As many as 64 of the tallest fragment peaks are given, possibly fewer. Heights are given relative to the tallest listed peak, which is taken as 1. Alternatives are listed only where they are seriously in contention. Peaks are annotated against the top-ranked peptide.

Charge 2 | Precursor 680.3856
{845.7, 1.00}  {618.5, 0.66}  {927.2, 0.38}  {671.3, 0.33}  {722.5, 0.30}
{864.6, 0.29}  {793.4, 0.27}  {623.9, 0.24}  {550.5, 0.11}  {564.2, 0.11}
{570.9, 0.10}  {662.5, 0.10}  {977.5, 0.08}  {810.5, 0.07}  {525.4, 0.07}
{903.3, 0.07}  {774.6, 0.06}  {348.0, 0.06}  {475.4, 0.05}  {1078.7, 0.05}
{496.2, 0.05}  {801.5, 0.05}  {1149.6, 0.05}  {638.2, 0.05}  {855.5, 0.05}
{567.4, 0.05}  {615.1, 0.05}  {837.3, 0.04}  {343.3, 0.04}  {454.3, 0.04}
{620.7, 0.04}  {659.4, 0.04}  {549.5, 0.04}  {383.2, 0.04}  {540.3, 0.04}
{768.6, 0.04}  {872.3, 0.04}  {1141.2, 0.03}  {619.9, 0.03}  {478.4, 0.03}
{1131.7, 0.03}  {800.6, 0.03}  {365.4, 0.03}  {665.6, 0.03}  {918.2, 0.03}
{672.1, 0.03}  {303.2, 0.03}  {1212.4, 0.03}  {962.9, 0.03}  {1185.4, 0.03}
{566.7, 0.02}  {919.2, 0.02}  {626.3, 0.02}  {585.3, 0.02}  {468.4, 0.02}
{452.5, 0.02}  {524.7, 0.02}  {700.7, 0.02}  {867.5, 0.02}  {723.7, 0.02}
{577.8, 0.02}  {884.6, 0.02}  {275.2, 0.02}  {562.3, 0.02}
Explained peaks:
* 383.2 = b4
* 468.4 = a5
* 478.4 = b5-H2O
* 549.5 = b6-H2O
* 550.5 = y4
* 567.4 = b6
* 623.9 = y12^2
* 671.3 = p-H2O^2
* 722.5 = y6
* 793.4 = y7
* 810.5 = b9
* 864.6 = y8
* 977.5 = y9
* 1078.7 = y10
* 1131.7 = y11-H2O
* 1149.6 = y11
Peptide candidates:
* IPATLAAGDYVLR: very high
Formula: C62H102N16O18
Theoretical neutral mass: 1358.7558 Da
Cleavages seen: 8 of 12
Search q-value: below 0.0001

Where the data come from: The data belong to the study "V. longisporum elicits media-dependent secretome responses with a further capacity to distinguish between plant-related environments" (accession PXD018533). The sample is from Verticillium longisporum. Recorded for this sample: strain: Vl43; material: culture supernatant (exoproteome); medium: simulated xylem medium; time: 4 days in test medium after 4 days pre-culture. Digested with trypsin. Acquired on LTQ Orbitrap Velos with CID. Fragment masses are of low resolution, good to about 0.5 m/z.